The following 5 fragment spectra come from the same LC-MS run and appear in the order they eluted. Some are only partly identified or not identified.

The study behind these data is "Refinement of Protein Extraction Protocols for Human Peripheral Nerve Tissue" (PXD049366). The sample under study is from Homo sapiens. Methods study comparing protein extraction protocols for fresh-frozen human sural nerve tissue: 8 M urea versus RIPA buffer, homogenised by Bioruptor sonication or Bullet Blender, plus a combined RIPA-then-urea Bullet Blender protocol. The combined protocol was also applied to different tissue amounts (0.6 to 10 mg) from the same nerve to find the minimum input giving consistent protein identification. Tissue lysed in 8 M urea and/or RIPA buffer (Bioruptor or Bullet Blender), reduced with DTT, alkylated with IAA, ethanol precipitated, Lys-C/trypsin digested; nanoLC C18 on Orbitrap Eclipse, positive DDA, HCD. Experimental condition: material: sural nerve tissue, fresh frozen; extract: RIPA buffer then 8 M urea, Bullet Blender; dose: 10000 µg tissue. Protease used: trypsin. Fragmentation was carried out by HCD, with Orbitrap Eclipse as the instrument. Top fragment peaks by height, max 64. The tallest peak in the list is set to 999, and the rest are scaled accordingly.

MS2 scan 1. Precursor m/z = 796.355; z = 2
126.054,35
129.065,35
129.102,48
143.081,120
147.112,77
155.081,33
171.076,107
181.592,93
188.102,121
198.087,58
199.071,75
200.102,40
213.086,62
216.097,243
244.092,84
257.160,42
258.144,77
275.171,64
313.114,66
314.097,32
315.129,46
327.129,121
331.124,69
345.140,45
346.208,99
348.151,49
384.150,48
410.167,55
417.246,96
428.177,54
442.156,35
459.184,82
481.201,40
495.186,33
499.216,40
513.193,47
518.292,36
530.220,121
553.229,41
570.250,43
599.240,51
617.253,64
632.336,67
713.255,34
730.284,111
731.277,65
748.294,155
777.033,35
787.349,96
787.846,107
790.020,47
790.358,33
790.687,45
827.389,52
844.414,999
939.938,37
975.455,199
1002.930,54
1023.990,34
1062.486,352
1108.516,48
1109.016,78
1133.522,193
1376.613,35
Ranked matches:
  NTDQASMPDNTAAQK - 99%
Calculated monoisotopic mass: 1590.6944 Da
Peaks accounted for:
126.054,35 = unknown
129.065,35 = unknown
129.102,48 = y1-H2O
143.081,120 = int AA
147.112,77 = y1
155.081,33 = unknown
171.076,107 = unknown
181.592,93 = unknown
188.102,121 = a2
198.087,58 = b2-H2O
199.071,75 = b2-NH3
200.102,40 = int QA
213.086,62 = int PD
216.097,243 = b2
244.092,84 = int DQ
257.160,42 = y2-H2O
258.144,77 = y2-NH3
275.171,64 = y2
313.114,66 = b3-H2O
314.097,32 = b3-NH3
315.129,46 = int DQA
327.129,121 = int PDN
331.124,69 = b3
345.140,45 = int TDQ
346.208,99 = y3
348.151,49 = unknown
384.150,48 = unknown
410.167,55 = unknown
417.246,96 = y4
428.177,54 = int PDNT
442.156,35 = b4-NH3
459.184,82 = b4
481.201,40 = unknown
495.186,33 = unknown
499.216,40 = int PDNTA
513.193,47 = b5-NH3
518.292,36 = y5
530.220,121 = b5
553.229,41 = unknown
570.250,43 = int PDNTAA
599.240,51 = b6-H2O
617.253,64 = b6
632.336,67 = y6
713.255,34 = unknown
730.284,111 = b7-H2O
731.277,65 = unknown
748.294,155 = b7
777.033,35 = unknown
787.349,96 = precursor-H2O^2+
787.846,107 = precursor-NH3^2+
790.020,47 = unknown
790.358,33 = unknown
790.687,45 = unknown
827.389,52 = y8-NH3
844.414,999 = y8
939.938,37 = unknown
975.455,199 = y9
1002.930,54 = unknown
1023.990,34 = unknown
1062.486,352 = y10
1108.516,48 = unknown
1109.016,78 = unknown
1133.522,193 = y11
1376.613,35 = y13

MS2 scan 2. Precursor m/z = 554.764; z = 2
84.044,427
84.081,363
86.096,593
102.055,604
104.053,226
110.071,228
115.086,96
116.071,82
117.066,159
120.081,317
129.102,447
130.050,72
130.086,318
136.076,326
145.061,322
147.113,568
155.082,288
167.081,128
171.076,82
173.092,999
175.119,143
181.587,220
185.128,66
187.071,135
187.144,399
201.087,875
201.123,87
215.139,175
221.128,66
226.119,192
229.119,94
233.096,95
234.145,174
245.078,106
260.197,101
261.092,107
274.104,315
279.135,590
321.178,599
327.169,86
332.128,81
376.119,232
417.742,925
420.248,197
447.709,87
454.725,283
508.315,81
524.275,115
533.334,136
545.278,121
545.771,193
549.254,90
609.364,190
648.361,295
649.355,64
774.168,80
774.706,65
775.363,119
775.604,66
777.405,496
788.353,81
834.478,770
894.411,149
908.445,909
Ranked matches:
  AEMEDLVSSK - 99%
Calculated monoisotopic mass: 1107.5118 Da
Peaks accounted for:
84.044,427 = Imm-E-H2O
84.081,363 = Imm-K-NH3
86.096,593 = Imm-L/I
102.055,604 = Imm-E
104.053,226 = Imm-M
110.071,228 = unknown
115.086,96 = unknown
116.071,82 = unknown
117.066,159 = unknown
120.081,317 = unknown
129.102,447 = y1-H2O
130.050,72 = unknown
130.086,318 = y1-NH3
136.076,326 = unknown
145.061,322 = unknown
147.113,568 = y1
155.082,288 = unknown
167.081,128 = unknown
171.076,82 = unknown
173.092,999 = a2
175.119,143 = unknown
181.587,220 = unknown
185.128,66 = unknown
187.071,135 = unknown
187.144,399 = unknown
201.087,875 = b2
201.123,87 = unknown
215.139,175 = unknown
221.128,66 = unknown
226.119,192 = unknown
229.119,94 = unknown
233.096,95 = unknown
234.145,174 = y2
245.078,106 = unknown
260.197,101 = unknown
261.092,107 = unknown
274.104,315 = unknown
279.135,590 = unknown
321.178,599 = y3
327.169,86 = unknown
332.128,81 = b3
376.119,232 = int MED
417.742,925 = unknown
420.248,197 = y4
447.709,87 = unknown
454.725,283 = y8^2+
508.315,81 = unknown
524.275,115 = unknown
533.334,136 = y5
545.278,121 = unknown
545.771,193 = unknown
549.254,90 = unknown
609.364,190 = unknown
648.361,295 = y6
649.355,64 = unknown
774.168,80 = unknown
774.706,65 = unknown
775.363,119 = unknown
775.604,66 = unknown
777.405,496 = y7
788.353,81 = b7
834.478,770 = unknown
894.411,149 = unknown
908.445,909 = y8
Looks chimeric with: SGEPQTFTLK, charge 2, m/z 554.29; its peaks: b2 (145.061), y2 (260.197), b3 (274.104), y4 (508.315), y5 (609.364), y7 (834.478)

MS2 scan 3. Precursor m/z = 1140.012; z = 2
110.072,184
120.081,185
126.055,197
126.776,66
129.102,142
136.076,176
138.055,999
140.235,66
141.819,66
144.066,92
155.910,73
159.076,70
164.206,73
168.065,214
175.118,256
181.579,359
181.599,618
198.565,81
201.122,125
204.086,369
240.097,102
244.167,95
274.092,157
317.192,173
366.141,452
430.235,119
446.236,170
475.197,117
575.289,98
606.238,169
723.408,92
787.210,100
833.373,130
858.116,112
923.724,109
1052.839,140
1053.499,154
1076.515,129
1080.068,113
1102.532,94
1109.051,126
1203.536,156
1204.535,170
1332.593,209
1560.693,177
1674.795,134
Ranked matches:
  M(+15.99)AQQMLDLEEQLEEEEAAR - 80%
  MAQQM(+15.99)LDLEEQLEEEEAAR - 15%
Peaks accounted for, taking the likeliest candidate:
110.072,184 = unknown
120.081,185 = unknown
126.055,197 = unknown
126.776,66 = unknown
129.102,142 = unknown
136.076,176 = unknown
138.055,999 = unknown
140.235,66 = unknown
141.819,66 = unknown
144.066,92 = unknown
155.910,73 = unknown
159.076,70 = unknown
164.206,73 = unknown
168.065,214 = unknown
175.118,256 = y1
181.579,359 = unknown
181.599,618 = unknown
198.565,81 = unknown
201.122,125 = unknown
204.086,369 = unknown
240.097,102 = unknown
244.167,95 = unknown
274.092,157 = unknown
317.192,173 = y3
366.141,452 = unknown
430.235,119 = unknown
446.236,170 = y4
475.197,117 = b4
575.289,98 = y5
606.238,169 = b5
723.408,92 = unknown
787.210,100 = unknown
833.373,130 = y7
858.116,112 = unknown
923.724,109 = unknown
1052.839,140 = unknown
1053.499,154 = unknown
1076.515,129 = unknown
1080.068,113 = unknown
1102.532,94 = unknown
1109.051,126 = unknown
1203.536,156 = y10
1204.535,170 = y10 iso1
1332.593,209 = y11
1560.693,177 = y13
1674.795,134 = unknown

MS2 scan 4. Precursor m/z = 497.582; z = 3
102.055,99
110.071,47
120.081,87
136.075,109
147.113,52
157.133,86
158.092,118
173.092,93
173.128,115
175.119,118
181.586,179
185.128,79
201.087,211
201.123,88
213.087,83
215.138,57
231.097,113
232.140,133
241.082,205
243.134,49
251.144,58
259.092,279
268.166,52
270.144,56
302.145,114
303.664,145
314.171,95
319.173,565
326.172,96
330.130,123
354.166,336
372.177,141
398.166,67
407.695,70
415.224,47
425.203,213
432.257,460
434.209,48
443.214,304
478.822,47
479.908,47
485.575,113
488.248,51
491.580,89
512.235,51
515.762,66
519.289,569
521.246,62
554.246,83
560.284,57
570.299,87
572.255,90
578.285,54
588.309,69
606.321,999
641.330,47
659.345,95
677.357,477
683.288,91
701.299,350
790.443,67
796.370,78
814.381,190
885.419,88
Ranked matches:
  EELAEELASSLSGR - 99%
Calculated monoisotopic mass: 1489.7260 Da
Peaks accounted for:
102.055,99 = a1
110.071,47 = unknown
120.081,87 = unknown
136.075,109 = unknown
147.113,52 = unknown
157.133,86 = int LA-CO
158.092,118 = y1-NH3
173.092,93 = int AE-CO
173.128,115 = int SL-CO
175.119,118 = y1
181.586,179 = unknown
185.128,79 = int LA
201.087,211 = int AE
201.123,88 = int SL
213.087,83 = unknown
215.138,57 = int EL-CO
231.097,113 = a2
232.140,133 = y2
241.082,205 = b2-H2O
243.134,49 = int EL
251.144,58 = y5-H2O^2+
259.092,279 = b2
268.166,52 = unknown
270.144,56 = unknown
302.145,114 = y3-NH3
303.664,145 = y6^2+
314.171,95 = int ELA
319.173,565 = y3
326.172,96 = unknown
330.130,123 = int AEE
354.166,336 = b3-H2O
372.177,141 = b3
398.166,67 = unknown
407.695,70 = unknown
415.224,47 = unknown
425.203,213 = b4-H2O
432.257,460 = y4
434.209,48 = unknown
443.214,304 = b4
478.822,47 = unknown
479.908,47 = unknown
485.575,113 = unknown
488.248,51 = unknown
491.580,89 = precursor-H2O^3+
512.235,51 = unknown
515.762,66 = y10-H2O^2+
519.289,569 = y5
521.246,62 = unknown
554.246,83 = b5-H2O
560.284,57 = y11^2+
570.299,87 = unknown
572.255,90 = b5
578.285,54 = unknown
588.309,69 = y6-H2O
606.321,999 = y6
641.330,47 = unknown
659.345,95 = y7-H2O
677.357,477 = y7
683.288,91 = b6-H2O
701.299,350 = b6
790.443,67 = y8
796.370,78 = b7-H2O
814.381,190 = b7
885.419,88 = b8

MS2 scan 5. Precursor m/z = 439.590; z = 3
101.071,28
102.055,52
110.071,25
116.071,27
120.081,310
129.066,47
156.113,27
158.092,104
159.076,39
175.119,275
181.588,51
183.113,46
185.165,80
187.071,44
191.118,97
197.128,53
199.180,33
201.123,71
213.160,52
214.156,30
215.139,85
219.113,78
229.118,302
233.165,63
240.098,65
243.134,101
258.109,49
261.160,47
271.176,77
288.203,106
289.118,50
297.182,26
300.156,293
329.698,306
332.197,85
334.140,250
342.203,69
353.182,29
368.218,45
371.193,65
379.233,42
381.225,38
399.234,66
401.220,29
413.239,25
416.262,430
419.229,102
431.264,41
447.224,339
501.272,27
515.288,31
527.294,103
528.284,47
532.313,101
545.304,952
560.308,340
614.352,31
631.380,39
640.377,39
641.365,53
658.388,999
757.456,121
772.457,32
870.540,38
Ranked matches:
  LDAFLVLEQLR - 99%
Calculated monoisotopic mass: 1315.7500 Da
Peaks accounted for:
101.071,28 = Imm-Q
102.055,52 = Imm-E
110.071,25 = unknown
116.071,27 = unknown
120.081,310 = Imm-F
129.066,47 = unknown
156.113,27 = unknown
158.092,104 = y1-NH3
159.076,39 = int DA-CO
175.119,275 = y1
181.588,51 = unknown
183.113,46 = unknown
185.165,80 = int LV-CO
187.071,44 = int DA
191.118,97 = int AF-CO
197.128,53 = unknown
199.180,33 = unknown
201.123,71 = a2
213.160,52 = int LV
214.156,30 = unknown
215.139,85 = int LE-CO
219.113,78 = int AF
229.118,302 = b2
233.165,63 = int FL-CO
240.098,65 = int EQ-H2O
243.134,101 = int LE
258.109,49 = int EQ
261.160,47 = int FL
271.176,77 = y2-NH3
288.203,106 = y2
289.118,50 = unknown
297.182,26 = unknown
300.156,293 = b3
329.698,306 = y5^2+
332.197,85 = int AFL
334.140,250 = int DAF
342.203,69 = int VLE
353.182,29 = int LEQ-H2O
368.218,45 = unknown
371.193,65 = int LEQ
379.233,42 = y6^2+
381.225,38 = unknown
399.234,66 = y3-NH3
401.220,29 = unknown
413.239,25 = unknown
416.262,430 = y3
419.229,102 = a4
431.264,41 = int AFLV
447.224,339 = b4
501.272,27 = unknown
515.288,31 = unknown
527.294,103 = y4-H2O
528.284,47 = unknown
532.313,101 = a5
545.304,952 = y4
560.308,340 = b5
614.352,31 = unknown
631.380,39 = unknown
640.377,39 = y5-H2O
641.365,53 = b6-H2O
658.388,999 = y5
757.456,121 = y6
772.457,32 = b7
870.540,38 = y7